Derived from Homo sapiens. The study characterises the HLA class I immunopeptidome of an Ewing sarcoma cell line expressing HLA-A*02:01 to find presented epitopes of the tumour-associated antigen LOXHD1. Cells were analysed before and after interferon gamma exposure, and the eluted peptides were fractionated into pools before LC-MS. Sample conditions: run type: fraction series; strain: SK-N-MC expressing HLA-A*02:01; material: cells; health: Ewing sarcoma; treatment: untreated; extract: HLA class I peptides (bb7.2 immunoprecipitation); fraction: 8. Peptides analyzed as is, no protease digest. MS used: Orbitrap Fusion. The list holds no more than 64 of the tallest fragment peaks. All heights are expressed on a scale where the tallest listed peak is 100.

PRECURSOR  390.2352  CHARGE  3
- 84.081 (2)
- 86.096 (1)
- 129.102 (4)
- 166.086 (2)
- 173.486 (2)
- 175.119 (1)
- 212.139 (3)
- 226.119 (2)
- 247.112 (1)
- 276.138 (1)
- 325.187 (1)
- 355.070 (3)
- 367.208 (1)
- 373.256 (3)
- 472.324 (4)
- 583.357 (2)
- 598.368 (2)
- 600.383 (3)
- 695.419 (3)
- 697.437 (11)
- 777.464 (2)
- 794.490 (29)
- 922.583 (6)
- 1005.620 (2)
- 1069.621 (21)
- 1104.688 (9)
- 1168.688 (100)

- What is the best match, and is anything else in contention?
  1. VM[+15.9949]KPPQVVRV (99%)

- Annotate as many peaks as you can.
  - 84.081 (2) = immonium K-NH3
- 86.096 (1) = n/a
- 129.102 (4) = n/a
- 166.086 (2) = n/a
- 173.486 (2) = n/a
- 175.119 (1) = n/a
- 212.139 (3) = n/a
- 226.119 (2) = n/a
- 247.112 (1) = b2
- 276.138 (1) = n/a
- 325.187 (1) = int(PQV)
- 355.070 (3) = n/a
- 367.208 (1) = n/a
- 373.256 (3) = y3
- 472.324 (4) = y4
- 583.357 (2) = y5-NH3
- 598.368 (2) = n/a
- 600.383 (3) = y5
- 695.419 (3) = n/a
- 697.437 (11) = y6
- 777.464 (2) = y7-NH3
- 794.490 (29) = y7
- 922.583 (6) = y8
- 1005.620 (2) = y9-CH4SO
- 1069.621 (21) = y9
- 1104.688 (9) = n/a
- 1168.688 (100) = p

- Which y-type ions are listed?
  y3, y4, y5, y6, y7, y8 and y9.

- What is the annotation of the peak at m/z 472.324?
  m/z: 472.324 | Ion: y4 | Description: the last 4 residues (VVRV), charge 1+

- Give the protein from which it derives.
  Eukaryotic translation initiation factor 2 subunit 2 (EIF2S2, P20042), residues 203 to 212.

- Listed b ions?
  b2.